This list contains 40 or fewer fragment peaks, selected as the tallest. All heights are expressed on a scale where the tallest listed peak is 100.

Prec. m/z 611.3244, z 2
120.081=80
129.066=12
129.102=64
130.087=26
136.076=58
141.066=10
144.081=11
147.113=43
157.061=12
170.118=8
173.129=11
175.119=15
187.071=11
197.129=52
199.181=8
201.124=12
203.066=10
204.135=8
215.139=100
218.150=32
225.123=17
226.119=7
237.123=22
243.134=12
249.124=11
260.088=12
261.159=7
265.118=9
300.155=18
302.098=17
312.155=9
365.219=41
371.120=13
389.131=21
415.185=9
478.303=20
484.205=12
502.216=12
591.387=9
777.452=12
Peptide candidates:
1. ELSDGEIIFAK (prob. 99%)
Modifications: none
Theoretical neutral mass: 1220.6289 Da
Explained intensity: 70%
Cleavages seen: 8 of 10
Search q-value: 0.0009
From protein: Cytoplasmic filament protein A (cfpA, Q73PF7)
Position in protein: 262-272
Protein's organism: Treponema denticola
Precursor neutral mass: 1220.634 Da
Residues whose order the peaks leave open: E1-L2, S3-D4
Interpreted peaks: 120.081 immonium F; 129.102 y1-H2O; 130.087 y1-NH3; 147.113 y1; 187.071 internal GE; 201.124 y2-NH3; 203.066 internal SD; 215.139 a2; 218.150 y2; 225.123 b2-H2O; 243.134 b2; 260.088 internal SDG; 261.159 internal IF; 300.155 internal GEI; 302.098 internal DGE; 312.155 b3-H2O; 365.219 y3; 389.131 internal SDGE; 415.185 internal DGEI; 478.303 y4; 484.205 b5-H2O; 502.216 b5; 591.387 y5; 777.452 y7

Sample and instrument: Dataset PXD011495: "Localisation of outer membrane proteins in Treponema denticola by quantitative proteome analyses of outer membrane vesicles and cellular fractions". Organism of origin: Treponema denticola ATCC 35405. Sample details: strain: ATCC 35405. Proteins were digested with trypsin. How were the spectra acquired? On Q Exactive, using HCD.